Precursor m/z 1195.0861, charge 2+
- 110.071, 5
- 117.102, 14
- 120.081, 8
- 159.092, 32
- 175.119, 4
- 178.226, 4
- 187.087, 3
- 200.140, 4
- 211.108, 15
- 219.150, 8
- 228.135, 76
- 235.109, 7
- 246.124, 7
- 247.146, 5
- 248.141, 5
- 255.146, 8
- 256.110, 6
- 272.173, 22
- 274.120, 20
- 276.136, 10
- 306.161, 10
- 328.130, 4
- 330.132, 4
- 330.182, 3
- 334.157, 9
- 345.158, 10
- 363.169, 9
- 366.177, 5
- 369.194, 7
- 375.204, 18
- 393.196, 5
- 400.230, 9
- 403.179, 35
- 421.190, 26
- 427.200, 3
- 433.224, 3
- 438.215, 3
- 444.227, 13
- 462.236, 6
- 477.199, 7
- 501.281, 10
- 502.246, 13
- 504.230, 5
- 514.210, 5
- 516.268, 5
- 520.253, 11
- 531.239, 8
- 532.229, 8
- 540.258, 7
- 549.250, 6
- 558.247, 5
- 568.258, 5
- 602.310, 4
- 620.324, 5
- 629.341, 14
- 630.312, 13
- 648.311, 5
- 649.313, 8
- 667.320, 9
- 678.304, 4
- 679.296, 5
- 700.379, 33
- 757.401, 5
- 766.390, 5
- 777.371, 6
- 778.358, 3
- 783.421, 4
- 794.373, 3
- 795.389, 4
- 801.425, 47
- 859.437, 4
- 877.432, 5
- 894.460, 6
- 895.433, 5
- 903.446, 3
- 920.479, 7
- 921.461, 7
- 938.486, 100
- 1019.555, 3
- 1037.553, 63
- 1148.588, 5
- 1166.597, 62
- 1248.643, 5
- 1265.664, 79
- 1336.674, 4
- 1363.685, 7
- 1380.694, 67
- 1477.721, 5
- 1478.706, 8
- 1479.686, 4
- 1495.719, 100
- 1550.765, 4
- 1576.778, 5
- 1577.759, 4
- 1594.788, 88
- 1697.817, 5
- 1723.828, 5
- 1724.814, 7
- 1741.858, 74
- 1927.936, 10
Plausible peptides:
1. VQFSWFVDDVEVHTAQTQPR (confidence 0.99)
Modifications: none
Elemental formula: C108H157N29O33
Monoisotopic mass: 2388.1499 Da
Error: +3.3 ppm
Cleavages seen: 18 of 19
Observed mass: 2388.158 Da
Peptide ends: one end was not made by the enzyme
Annotation:
* 110.07 = imm H
* 120.08 = imm F
* 159.09 = imm W
* 175.12 = y1
* 200.14 = a2
* 211.11 = b2-NH3
* 219.15 = int. FV-CO
* 228.14 = b2
* 235.11 = int. FS
* 246.12 = int. SW-CO
* 247.15 = int. FV
* 248.14 = int. QF-CO
* 255.15 = y2-NH3
* 256.11 = int. SW-H2O
* 272.17 = y2
* 274.12 = int. SW
* 276.14 = int. QF
* 306.16 = int. WF-CO
* 330.13 = int. VDD
* 334.16 = int. WF
* 345.16 = int. QFS-H2O
* 363.17 = int. QFS
* 366.18 = int. EVH
* 375.20 = b3
* 400.23 = y3
* 403.18 = int. FSW-H2O
* 421.19 = int. FSW
* 433.22 = int. WFV
* 438.22 = int. HTAQ
* 444.23 = b4-H2O
* 462.24 = b4
* 477.20 = int. FVDD
* 501.28 = y4
* 549.25 = int. QFSW
* 568.26 = int. FSWF
* 620.32 = a5
* 629.34 = y5
* 630.31 = b5-H2O
* 648.31 = b5
* 700.38 = y6
* 777.37 = b6-H2O
* 778.36 = b6-NH3
* 783.42 = y7-H2O
* 795.39 = b6
* 801.43 = y7
* 877.43 = b7-NH3
* 894.46 = b7
* 920.48 = y8-H2O
* 921.46 = y8-NH3
* 938.49 = y8
* 1037.55 = y9
* 1148.59 = y10-H2O
* 1166.60 = y10
* 1248.64 = y11-NH3
* 1265.66 = y11
* 1380.69 = y12
* 1477.72 = y13-H2O
* 1478.71 = y13-NH3
* 1495.72 = y13
* 1576.78 = y14-H2O
* 1577.76 = y14-NH3
* 1594.79 = y14
* 1741.86 = y15
* 1927.94 = y16

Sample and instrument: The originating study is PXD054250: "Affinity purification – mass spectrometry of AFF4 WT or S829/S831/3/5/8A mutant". The origin of the sample is Homo sapiens. The proteins were cleaved with trypsin. Analysis was carried out on Orbitrap Fusion Lumos. The software merged each recognised isotope cluster into one peak at charge 1.